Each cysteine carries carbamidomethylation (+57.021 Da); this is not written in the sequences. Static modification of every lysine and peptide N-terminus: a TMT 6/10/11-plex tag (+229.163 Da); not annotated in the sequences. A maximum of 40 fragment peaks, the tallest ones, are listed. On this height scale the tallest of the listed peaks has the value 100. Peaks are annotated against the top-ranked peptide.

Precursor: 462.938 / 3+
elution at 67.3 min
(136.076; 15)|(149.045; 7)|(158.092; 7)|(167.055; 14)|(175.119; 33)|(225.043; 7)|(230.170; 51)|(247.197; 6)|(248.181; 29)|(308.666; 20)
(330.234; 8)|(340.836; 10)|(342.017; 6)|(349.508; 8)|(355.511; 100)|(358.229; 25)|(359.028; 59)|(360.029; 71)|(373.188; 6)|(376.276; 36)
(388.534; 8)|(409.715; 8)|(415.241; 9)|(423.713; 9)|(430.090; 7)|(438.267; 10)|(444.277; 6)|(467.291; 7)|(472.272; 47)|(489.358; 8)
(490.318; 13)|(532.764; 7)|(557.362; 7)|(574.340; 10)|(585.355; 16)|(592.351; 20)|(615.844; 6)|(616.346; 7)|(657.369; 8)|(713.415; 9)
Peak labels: 175.119 y1 | 358.229 b1 | 472.272 b2 | 585.355 b3 | 713.415 b4 | 158.092 y1-17 | 415.241 y3-17 | 657.369 y5-17 | 330.234 a1 | 444.277 a2 | 557.362 a3 | 230.170 intact tag
Leading candidate: QNLQLETRR
Match probability: 0.99
Also possible: none
PTMs: only the fixed ones
Monoisotopic mass: 1385.7942 Da
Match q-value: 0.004
From protein: Periplakin (PPL, O60437)
Taxon: Homo sapiens
Neutral mass: 1385.792 Da
Residues whose order the peaks leave open: L5-R8

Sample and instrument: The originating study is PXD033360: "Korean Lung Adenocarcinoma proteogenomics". The sample was prepared from Homo sapiens. Experimental condition: material: lung tissue; clinical group: never-smoker lung adenocarcinoma without EGFR or ALK alteration; extract: tryptic peptides, high-pH reversed-phase fraction, global proteome; fraction: 12. Digestion: trypsin. Fragmentation by HCD; spectra measured on Q Exactive.